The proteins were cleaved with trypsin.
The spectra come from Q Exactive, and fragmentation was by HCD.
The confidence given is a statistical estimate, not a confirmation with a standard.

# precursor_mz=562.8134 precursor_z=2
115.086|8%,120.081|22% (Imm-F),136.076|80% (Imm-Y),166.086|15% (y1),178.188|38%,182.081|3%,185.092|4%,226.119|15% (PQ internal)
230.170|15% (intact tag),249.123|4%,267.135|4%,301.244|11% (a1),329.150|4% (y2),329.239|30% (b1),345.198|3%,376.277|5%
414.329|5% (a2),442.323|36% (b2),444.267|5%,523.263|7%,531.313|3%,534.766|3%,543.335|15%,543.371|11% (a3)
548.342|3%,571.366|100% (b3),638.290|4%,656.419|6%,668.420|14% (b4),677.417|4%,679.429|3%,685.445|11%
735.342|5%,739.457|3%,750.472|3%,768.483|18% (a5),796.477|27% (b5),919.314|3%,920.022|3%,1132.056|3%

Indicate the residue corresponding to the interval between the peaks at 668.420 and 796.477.
The interval measures 128.057 and matches glutamine (Q), residue mass 128.059.

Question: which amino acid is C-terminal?
F = phenylalanine.

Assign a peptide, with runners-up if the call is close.
(tmt)-VIEPQYF (confidence 0.98)

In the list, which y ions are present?
y1 and y2.

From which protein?
Leucine-rich PPR motif-containing protein, mitochondrial (LRPPRC, P42704), residues 1210 to 1216.

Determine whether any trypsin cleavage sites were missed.
It has none.

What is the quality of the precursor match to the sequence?
+0.5 ppm, based on a calculated m/z of 562.8131.